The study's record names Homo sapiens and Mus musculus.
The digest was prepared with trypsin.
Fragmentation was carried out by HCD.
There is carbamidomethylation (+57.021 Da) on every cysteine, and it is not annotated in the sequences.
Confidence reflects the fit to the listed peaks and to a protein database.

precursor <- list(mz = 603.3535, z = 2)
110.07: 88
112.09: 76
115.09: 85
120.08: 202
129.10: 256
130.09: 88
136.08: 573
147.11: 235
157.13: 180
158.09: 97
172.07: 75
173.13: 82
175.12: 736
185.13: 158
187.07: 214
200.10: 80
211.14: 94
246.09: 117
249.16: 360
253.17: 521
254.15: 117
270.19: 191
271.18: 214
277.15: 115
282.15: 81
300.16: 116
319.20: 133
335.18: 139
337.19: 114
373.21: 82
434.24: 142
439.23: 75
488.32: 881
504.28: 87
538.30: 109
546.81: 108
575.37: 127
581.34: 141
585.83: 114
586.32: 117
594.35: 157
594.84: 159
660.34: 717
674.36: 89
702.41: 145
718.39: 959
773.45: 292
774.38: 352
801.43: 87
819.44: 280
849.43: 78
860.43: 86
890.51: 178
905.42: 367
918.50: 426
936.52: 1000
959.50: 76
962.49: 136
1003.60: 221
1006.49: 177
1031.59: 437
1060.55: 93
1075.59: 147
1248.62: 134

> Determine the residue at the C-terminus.
Arginine (R)

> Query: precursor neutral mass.
1204.692 Da, i.e. (m/z − 1.00728) × 2.

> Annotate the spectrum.
y8 936.52, b6 718.39, y4 488.32, y1 175.12, imm(Y) 136.08, b2-NH3 253.17, b9 1031.59, b8 918.50, y7 773.45, b7 819.44, a9 1003.60, y2-NH3 271.18, b2 270.19, a8 890.51, parent-NH3^2 594.84, parent-H2O^2 594.35, y9-NH3 1075.59, y6 702.41, y9-NH3^2 538.30, y9^2 546.81, y1-NH3 158.09, b7-H2O 801.43, imm(R-NH3) 112.09

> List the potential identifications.
LRYAVDTVLR
Conf.: secure
Other contenders: -

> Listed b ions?
b2, b6, b7, b8 and b9.

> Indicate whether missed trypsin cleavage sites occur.
Yes, 1; the enzyme did not cut after R2.

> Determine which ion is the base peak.
It is y8 at m/z 936.52: the last 8 residues (YAVDTVLR), charge 1+.